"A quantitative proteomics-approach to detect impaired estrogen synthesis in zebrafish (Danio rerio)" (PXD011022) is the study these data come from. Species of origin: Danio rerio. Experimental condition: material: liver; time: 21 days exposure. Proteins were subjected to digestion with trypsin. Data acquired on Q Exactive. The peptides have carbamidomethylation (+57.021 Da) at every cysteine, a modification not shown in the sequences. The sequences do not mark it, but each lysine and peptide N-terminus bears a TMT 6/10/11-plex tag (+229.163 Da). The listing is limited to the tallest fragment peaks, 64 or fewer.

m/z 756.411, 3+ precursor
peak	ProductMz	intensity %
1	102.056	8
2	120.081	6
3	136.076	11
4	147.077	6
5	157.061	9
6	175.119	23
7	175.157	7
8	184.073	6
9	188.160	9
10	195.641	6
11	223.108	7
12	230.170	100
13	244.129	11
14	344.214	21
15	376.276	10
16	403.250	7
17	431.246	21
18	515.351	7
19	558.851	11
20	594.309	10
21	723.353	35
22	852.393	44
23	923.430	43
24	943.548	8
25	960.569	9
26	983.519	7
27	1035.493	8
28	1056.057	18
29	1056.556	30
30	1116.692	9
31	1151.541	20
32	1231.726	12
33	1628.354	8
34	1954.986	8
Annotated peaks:
230.17,whole tag
852.39,b5
923.43,b6
723.35,b4
175.12,y1
344.21,b1
431.25,b2
1151.54,b8
1231.73,y8
558.85,y7++
136.08,imm Y
594.31,b3
1116.69,y7
102.06,imm E
403.25,a2
515.35,y2-NH3
Proposed peptides:
1) NSYEEALDQLETLKR - 50%
2) NSYEEALDQLETIKR - 50%